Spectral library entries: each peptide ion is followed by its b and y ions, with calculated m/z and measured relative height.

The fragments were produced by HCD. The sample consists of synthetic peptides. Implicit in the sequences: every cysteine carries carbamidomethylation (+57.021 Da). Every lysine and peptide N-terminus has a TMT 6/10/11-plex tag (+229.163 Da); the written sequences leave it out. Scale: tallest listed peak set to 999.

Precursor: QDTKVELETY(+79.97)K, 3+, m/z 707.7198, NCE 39
358.229 300 b1
360.680 30 y3^2
376.276 509 y1
466.284 330 b4^2
473.256 769 b2
515.818 320 b5^2
574.303 80 b3
580.340 999 b6^2
619.305 160 y2
636.882 320 b7^2
701.403 450 b8^2
720.353 330 y3
751.927 120 b9^2
774.428 110 y8^2
824.952 290 y9^2
849.396 40 y4
882.465 160 y10^2
931.561 30 b4
962.480 190 y5
1030.630 20 b5
1091.522 50 y6
1159.672 40 b6
1190.591 50 y7
1272.756 20 b7

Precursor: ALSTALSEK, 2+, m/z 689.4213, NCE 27
301.207 949 b1
376.276 919 y1
414.291 999 b2
501.323 569 b3
505.318 290 y2
592.350 869 y3
602.371 490 b4
673.408 599 b5
705.434 709 y4
776.472 519 y5
786.492 629 b6
873.524 300 b7
877.519 370 y6
964.551 889 y7
1002.567 390 b8
1077.635 589 y8

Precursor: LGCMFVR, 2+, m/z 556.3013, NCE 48
175.119 889 y1
274.187 90 y2
343.254 240 b1
400.276 260 b2
421.256 50 y3
552.296 60 y4
560.306 999 b3
691.347 320 b4
712.327 20 y5
769.348 120 y6
838.415 60 b5

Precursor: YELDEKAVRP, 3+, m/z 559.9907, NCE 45
116.071 500 y1
272.172 230 y2
371.240 140 y3
393.234 460 b1
400.271 290 y5^2
442.277 190 y4
464.793 829 y6^2
522.276 929 b2
578.848 180 y8^2
618.847 799 b6^2
635.360 320 b3
643.369 170 y9^2
654.366 549 b7^2
703.900 210 b8^2
750.387 999 b4
879.430 240 b5
928.578 60 y6
1043.605 60 y7
1156.689 40 y8

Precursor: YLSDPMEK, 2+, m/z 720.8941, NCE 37
376.276 250 y1
393.234 360 b1
505.318 130 y2
506.318 180 b2
593.350 100 b3
708.377 779 b4
733.412 999 y4
805.429 20 b5
848.439 60 y5
935.471 80 y6
936.470 60 b6
1048.555 60 y7
1065.512 40 b7

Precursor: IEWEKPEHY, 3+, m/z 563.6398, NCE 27
182.081 20 y1
319.140 160 y2
343.254 20 b1
448.183 10 y3
451.750 50 y5^2
472.297 60 b2
545.235 150 y4
572.842 889 b5^2
609.311 30 y7^2
621.368 50 b6^2
658.376 40 b3
673.833 10 y8^2
685.890 999 b7^2
754.419 120 b8^2
787.419 80 b4
902.493 20 y5

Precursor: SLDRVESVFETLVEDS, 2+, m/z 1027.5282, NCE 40
106.050 70 y1
221.077 50 y2
317.202 50 b1
430.286 50 b2
545.313 220 b3
558.317 170 b8^2
631.851 300 b9^2
696.372 999 b10^2
701.414 50 b4
746.896 709 b11^2
803.438 160 b12^2
852.972 30 b13^2
929.525 60 b6
975.007 20 b15^2
1016.557 30 b7
1115.626 80 b8
1262.694 40 b9
1391.737 70 b10
1492.785 40 b11

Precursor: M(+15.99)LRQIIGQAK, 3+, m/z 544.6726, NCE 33
288.189 50 y3^2
316.700 50 y4^2
323.699 210 b3^2
373.242 50 y5^2
376.276 579 y1
377.206 40 b1
387.728 100 b4^2
444.270 160 b5^2
447.313 480 y2
490.290 60 b2
493.813 40 y7^2
500.812 170 b6^2
529.323 160 b7^2
571.864 190 y8^2
575.371 180 y3
593.352 90 b8^2
628.406 270 y9^2
632.393 999 y4
646.391 50 b3
745.477 250 y5
858.561 70 y6
986.620 50 y7

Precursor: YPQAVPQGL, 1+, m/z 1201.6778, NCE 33
317.182 20 y3
393.234 549 b1
414.235 350 y4
490.286 40 b2
513.303 30 y5
618.345 230 b3
689.382 999 b4
788.450 929 b5
809.452 80 y8
885.503 10 b6
1013.562 40 b7
1070.583 10 b8

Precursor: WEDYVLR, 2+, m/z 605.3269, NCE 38
175.119 859 y1
288.203 70 y2
387.271 40 y3
416.250 130 b1
545.292 140 b2
550.335 879 y4
660.319 999 b3
665.362 130 y5
794.404 140 y6
823.382 659 b4
922.451 410 b5
1035.535 150 b6